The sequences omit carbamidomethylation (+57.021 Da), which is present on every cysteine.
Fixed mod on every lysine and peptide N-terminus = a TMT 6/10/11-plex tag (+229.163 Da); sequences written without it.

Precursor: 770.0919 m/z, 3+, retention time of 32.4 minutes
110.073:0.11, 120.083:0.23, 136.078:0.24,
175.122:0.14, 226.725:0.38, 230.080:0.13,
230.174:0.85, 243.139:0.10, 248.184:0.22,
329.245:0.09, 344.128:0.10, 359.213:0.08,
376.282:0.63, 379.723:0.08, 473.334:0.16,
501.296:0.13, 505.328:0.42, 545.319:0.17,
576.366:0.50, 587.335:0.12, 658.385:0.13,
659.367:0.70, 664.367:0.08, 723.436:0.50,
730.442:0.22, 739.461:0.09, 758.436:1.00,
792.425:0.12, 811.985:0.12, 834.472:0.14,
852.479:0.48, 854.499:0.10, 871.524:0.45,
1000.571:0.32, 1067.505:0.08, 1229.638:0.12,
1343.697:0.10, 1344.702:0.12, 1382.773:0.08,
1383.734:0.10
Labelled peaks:
immonium F: 120.08
int. DN: 230.08
intact tag: 230.17
int. LE: 243.14
b1: 329.25
int. GGDN: 344.13
y1: 376.28
y2: 505.33
b3: 545.32
y3: 576.37
b4: 659.37
y4: 723.44
a5: 730.44
b5: 758.44
y5-H2O: 834.47
y5: 852.48
b6-NH3: 854.50
b6: 871.52
b7: 1000.57
b10: 1229.64
b11: 1343.70
b11 iso1: 1344.70
Peptide matches:
  VSENVLEGGDNIEFAEK, 0.99
PTMs: only the fixed ones | Mass error: +23.3 ppm | Share of listed intensity explained: 75% | Backbone bonds with an ion: 13 of 16 | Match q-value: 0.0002 | Order not fixed by the main ion series: S2-E3, G8-D10

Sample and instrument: Sample source (organism): Arabidopsis thaliana. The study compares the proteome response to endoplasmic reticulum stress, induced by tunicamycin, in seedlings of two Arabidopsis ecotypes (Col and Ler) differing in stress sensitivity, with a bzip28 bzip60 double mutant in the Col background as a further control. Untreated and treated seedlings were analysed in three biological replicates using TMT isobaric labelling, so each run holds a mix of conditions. Conditions of this sample: material: whole seedlings. Peptides were produced with trypsin as the protease. Note that the data were acquired on Q Exactive with HCD fragmentation.